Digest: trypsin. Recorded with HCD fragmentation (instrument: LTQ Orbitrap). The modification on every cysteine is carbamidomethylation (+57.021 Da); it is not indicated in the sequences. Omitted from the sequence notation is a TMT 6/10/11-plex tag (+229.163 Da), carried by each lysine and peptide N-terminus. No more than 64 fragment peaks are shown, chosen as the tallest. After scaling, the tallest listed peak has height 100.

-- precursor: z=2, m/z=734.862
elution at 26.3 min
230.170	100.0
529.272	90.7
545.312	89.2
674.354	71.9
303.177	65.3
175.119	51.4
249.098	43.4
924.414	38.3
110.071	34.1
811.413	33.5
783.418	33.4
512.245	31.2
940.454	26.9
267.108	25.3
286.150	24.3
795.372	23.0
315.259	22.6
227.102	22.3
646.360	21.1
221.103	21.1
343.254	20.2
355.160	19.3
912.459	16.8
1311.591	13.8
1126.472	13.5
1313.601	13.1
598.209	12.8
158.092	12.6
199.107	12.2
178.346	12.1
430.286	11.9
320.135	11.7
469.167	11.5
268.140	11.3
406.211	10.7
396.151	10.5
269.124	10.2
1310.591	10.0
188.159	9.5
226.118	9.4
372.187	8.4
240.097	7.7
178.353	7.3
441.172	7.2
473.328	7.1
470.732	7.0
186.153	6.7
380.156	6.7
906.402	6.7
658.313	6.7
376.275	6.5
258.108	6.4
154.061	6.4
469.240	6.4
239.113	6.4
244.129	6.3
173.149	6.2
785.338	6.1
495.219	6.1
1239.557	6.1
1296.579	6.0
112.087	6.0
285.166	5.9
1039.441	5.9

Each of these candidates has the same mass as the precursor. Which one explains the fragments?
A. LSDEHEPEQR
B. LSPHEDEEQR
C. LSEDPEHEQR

Answer: A, LSDEHEPEQR.

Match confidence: high, 99%
What each peak is: 230.17 is cleaved tag | 529.27 is y4 | 545.31 is b3 | 674.35 is b4 | 303.18 is y2 | 175.12 is y1 | 249.10 is internal EH-H2O | 924.41 is y7 | 110.07 is H immonium | 811.41 is b5 | 783.42 is a5 | 512.25 is y4-NH3 | 940.45 is b6 | 267.11 is internal EH | 286.15 is y2-NH3 | 795.37 is y6 | 315.26 is a1 | 227.10 is internal EP | 646.36 is a4 | 343.25 is b1 | 355.16 is internal PEQ | 912.46 is a6 | 1126.47 is y9 | 158.09 is y1-NH3 | 199.11 is internal EP-CO | 430.29 is b2 | 469.17 is internal SDEH | 406.21 is b5^2+ | 396.15 is internal EHE | 240.10 is internal EQ-H2O | 470.73 is b6^2+ | 906.40 is y7-H2O | 658.31 is y5 | 258.11 is internal EQ | 239.11 is internal EH-CO | 112.09 is R-NH3 immonium | 285.17 is y2-H2O | 1039.44 is y8